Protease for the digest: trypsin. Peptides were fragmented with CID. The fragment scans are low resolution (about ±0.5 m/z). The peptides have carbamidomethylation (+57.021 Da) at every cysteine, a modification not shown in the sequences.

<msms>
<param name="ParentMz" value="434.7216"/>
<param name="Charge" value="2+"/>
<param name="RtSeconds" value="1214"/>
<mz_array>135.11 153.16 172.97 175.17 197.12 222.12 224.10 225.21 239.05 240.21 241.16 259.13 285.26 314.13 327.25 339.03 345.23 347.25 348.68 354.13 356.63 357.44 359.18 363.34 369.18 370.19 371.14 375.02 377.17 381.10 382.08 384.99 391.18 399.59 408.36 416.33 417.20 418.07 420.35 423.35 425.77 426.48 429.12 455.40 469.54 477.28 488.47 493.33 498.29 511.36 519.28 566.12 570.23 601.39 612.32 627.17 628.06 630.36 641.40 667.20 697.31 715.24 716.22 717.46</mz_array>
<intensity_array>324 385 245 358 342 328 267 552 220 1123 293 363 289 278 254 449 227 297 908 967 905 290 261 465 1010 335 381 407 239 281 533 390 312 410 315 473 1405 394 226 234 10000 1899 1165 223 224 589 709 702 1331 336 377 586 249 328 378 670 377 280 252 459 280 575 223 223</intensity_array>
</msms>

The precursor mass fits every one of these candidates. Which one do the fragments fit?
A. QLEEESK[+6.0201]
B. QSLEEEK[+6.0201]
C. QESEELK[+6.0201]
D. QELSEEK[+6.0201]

A, which is QLEEESK[+6.0201]. Series b and y, matched ions: 8 for A, 4 for B, 4 for C and 4 for D.

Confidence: 99%
Peak labels:
153.16 y1
224.10 b2-H2O
225.21 b2-NH3
240.21 y2
354.13 b3-NH3
369.18 y3
370.19 y3 13C
371.14 b3
425.77 prec-H2O^2+
498.29 y4
612.32 b5-NH3